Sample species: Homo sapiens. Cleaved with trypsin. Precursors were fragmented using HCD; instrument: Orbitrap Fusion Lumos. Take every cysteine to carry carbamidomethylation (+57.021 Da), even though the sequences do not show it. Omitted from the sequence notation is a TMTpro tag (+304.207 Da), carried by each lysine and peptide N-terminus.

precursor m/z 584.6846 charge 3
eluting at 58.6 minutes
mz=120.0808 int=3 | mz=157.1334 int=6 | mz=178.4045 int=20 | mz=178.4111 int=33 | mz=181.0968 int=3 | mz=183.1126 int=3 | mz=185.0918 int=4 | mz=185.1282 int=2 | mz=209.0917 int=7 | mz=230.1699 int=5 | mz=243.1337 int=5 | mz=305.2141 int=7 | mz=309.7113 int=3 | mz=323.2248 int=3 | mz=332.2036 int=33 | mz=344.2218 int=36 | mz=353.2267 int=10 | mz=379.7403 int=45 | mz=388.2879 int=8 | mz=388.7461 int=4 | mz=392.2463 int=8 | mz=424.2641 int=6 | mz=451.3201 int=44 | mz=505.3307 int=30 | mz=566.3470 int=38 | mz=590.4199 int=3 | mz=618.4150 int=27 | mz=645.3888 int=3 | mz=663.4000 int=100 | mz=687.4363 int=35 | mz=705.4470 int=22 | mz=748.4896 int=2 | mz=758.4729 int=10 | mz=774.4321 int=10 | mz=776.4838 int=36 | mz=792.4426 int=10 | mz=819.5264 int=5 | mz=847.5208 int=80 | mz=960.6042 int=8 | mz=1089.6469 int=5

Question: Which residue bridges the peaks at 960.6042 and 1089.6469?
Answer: Here the gap is 129.0427, a match for glutamate (E) with its residue mass of 129.0426.

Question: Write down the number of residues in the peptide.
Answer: Its length is 11 residues.

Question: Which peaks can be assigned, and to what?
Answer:
451.3201  y_1 +K
566.3470  y_2 +D
663.4000  y_3 +P
332.2036  y_3++
792.4426  y_4 +E
392.2463  b_1 +S
505.3307  b_2 +L
618.4150  b_3 +I
705.4470  b_4 +S
776.4838  b_5 +A
847.5208  b_6 +A
960.6042  b_7 +I
1089.6469  b_8 +E
645.3888  y_3-H2O
774.4321  y_4-H2O
687.4363  b_4-H2O
758.4729  b_5-H2O
590.4199  a_3
748.4896  a_5
819.5264  a_6
157.1334  int(AI-CO)
185.1282  int(AI)
243.1337  int(IE)
305.2141  tag ion

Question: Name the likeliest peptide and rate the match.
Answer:
#1 SLISAAIEPDK [0.99]

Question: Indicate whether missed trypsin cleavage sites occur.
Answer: None present.

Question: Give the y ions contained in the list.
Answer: y1, y2, y3 and y4.

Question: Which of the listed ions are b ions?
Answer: b1, b2, b3, b4, b5, b6, b7 and b8.

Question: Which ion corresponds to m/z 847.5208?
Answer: m/z 847.5208 is due to b_6, that is, the first 6 residues (SLISAA), charge 1+.